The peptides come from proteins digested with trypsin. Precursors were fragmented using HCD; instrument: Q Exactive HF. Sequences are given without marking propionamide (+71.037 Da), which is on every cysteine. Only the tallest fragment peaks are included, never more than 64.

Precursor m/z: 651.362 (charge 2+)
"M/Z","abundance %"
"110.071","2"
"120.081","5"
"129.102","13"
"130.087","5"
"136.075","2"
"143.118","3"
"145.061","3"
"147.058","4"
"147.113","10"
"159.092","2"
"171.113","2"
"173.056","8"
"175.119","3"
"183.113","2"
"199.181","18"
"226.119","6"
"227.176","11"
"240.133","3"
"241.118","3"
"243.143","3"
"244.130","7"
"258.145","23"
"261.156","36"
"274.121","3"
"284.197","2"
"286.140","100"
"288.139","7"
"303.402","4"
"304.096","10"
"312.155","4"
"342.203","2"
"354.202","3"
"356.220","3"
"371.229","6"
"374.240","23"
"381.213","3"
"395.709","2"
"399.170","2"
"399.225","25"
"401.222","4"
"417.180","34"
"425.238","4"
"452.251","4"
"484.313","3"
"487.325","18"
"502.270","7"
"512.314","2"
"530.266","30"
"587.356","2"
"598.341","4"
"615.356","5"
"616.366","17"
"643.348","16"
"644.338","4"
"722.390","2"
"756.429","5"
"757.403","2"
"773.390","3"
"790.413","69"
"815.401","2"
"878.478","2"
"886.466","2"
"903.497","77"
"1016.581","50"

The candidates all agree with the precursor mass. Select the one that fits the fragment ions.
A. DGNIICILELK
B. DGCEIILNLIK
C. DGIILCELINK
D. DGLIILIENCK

C

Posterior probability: 0.99
Fragment assignments:
  286.14 b3
  903.50 y7
  790.41 y6
  1016.58 y8
  261.16 y2
  417.18 int LCE
  530.27 int ILCE
  399.23 b4
  258.15 a3
  374.24 y3
  199.18 int II-CO
  487.33 y4
  616.37 y5
  129.10 y1-H2O
  227.18 int II
  147.11 y1
  304.10 int CE
  173.06 b2
  244.13 y2-NH3
  288.14 int LC
  371.23 a4
  130.09 y1-NH3
  401.22 int ILC
  452.25 y7(2+)
  143.12 int GI-CO
  484.31 a5
  356.22 int ELI
  381.21 b4-H2O
  145.06 a2
  773.39 y6-NH3
  395.71 y6(2+)
  512.31 b5
  886.47 y7-NH3
  284.20 int GII
  399.17 int LCE-H2O
  815.40 b7
  171.11 int GI